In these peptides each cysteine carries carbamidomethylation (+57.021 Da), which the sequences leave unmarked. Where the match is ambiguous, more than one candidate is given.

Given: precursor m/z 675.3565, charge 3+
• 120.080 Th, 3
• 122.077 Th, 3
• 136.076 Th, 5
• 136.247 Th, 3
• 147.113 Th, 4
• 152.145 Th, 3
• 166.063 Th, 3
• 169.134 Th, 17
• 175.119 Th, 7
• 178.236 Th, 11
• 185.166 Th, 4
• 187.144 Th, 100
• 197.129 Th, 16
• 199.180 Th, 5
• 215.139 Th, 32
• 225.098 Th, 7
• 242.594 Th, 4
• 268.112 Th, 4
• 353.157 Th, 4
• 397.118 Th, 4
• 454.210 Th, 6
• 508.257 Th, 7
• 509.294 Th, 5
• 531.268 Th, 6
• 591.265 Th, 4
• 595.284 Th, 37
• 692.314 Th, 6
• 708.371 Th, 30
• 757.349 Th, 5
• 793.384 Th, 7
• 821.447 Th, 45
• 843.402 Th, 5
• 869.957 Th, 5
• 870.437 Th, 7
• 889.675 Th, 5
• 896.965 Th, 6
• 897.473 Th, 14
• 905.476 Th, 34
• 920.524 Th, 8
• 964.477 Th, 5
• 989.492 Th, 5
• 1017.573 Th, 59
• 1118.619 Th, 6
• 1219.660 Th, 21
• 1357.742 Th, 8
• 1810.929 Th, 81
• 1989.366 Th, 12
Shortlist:
1. TIAGSHTHTTPVLLSFGER (prob. 0.99)
PTMs: none
Monoisotopic mass: 2023.0487 Da
Cleavages seen: 11 of 18
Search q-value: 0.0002
Fragment annotation:
• 120.080 Th, 3 = F immonium
• 122.077 Th, 3 = none
• 136.076 Th, 5 = none
• 136.247 Th, 3 = none
• 147.113 Th, 4 = none
• 152.145 Th, 3 = none
• 166.063 Th, 3 = none
• 169.134 Th, 17 = none
• 175.119 Th, 7 = y1
• 178.236 Th, 11 = none
• 185.166 Th, 4 = none
• 187.144 Th, 100 = a2
• 197.129 Th, 16 = b2-H2O
• 199.180 Th, 5 = none
• 215.139 Th, 32 = b2
• 225.098 Th, 7 = internal-SH
• 242.594 Th, 4 = none
• 268.112 Th, 4 = none
• 353.157 Th, 4 = internal-AGSH
• 397.118 Th, 4 = none
• 454.210 Th, 6 = none
• 508.257 Th, 7 = y4
• 509.294 Th, 5 = y9++
• 531.268 Th, 6 = none
• 591.265 Th, 4 = none
• 595.284 Th, 37 = y5
• 692.314 Th, 6 = none
• 708.371 Th, 30 = y6
• 757.349 Th, 5 = none
• 793.384 Th, 7 = none
• 821.447 Th, 45 = y7
• 843.402 Th, 5 = none
• 869.957 Th, 5 = y16++
• 870.437 Th, 7 = none
• 889.675 Th, 5 = none
• 896.965 Th, 6 = y17-NH3++
• 897.473 Th, 14 = none
• 905.476 Th, 34 = y17++
• 920.524 Th, 8 = y8
• 964.477 Th, 5 = none
• 989.492 Th, 5 = b10-H2O
• 1017.573 Th, 59 = y9
• 1118.619 Th, 6 = y10
• 1219.660 Th, 21 = y11
• 1357.742 Th, 8 = none
• 1810.929 Th, 81 = none
• 1989.366 Th, 12 = none

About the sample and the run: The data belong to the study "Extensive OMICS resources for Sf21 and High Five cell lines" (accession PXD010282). Species listed for the study: Spodoptera frugiperda and Trichoplusia ni. Recorded for this sample: strain: High Five; material: cells; extract: tryptic peptides, high pH reversed-phase prefractionated; method: MaxQuant Andromeda peak list, HCD FTMS. The protease used was trypsin. Charge deconvolution was applied to those fragments whose charge was readable.